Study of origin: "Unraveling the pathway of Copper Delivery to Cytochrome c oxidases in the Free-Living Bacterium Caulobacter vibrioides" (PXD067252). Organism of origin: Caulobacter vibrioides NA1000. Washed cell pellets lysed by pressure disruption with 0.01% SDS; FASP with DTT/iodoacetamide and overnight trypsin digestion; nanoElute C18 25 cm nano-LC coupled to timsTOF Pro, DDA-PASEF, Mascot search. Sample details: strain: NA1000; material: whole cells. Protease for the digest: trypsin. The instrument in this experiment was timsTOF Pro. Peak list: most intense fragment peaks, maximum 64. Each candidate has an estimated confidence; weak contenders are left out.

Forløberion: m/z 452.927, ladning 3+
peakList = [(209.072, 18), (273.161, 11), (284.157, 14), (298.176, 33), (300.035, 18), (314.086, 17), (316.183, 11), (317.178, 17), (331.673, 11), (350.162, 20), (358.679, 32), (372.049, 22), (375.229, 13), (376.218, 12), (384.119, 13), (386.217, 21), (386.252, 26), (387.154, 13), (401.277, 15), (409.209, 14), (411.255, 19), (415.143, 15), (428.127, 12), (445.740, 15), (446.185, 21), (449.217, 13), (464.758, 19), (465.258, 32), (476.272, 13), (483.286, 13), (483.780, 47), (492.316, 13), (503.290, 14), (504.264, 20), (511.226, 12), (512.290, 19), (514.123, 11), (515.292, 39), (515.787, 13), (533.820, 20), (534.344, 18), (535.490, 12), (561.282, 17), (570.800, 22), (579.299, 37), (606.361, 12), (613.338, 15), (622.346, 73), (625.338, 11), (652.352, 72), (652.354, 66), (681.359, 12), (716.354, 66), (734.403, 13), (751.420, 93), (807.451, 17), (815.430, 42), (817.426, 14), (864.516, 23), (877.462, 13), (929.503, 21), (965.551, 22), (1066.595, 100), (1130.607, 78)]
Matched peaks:
579.299 → y4
716.354 → y5
358.679 → y5++
815.430 → y6
464.758 → y7++
515.292 → y8++
1130.607 → y9
622.346 → y10++
386.252 → y3-CH4SO
561.282 → y4-H2O
652.354 → y5-CH4SO
350.162 → y5-NH3++
864.516 → y7-CH4SO
483.286 → y8-CH4SO++
613.338 → y10-H2O++
411.255 → b4-H2O
Top hit: ILTTLVHEM(ox)KR (prob. 99%)
Mods: oxidation on M9; Elemental formula: C59H105N17O17S; Theoretical neutral mass: 1355.7595 Da; Intensity explained: 37%; Bonds covered: 7 of 10; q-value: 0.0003; Protein match: Acetyl-CoA acetyltransferase (CCNA_00544, A0A0H3C5Q0); Residues: 356-366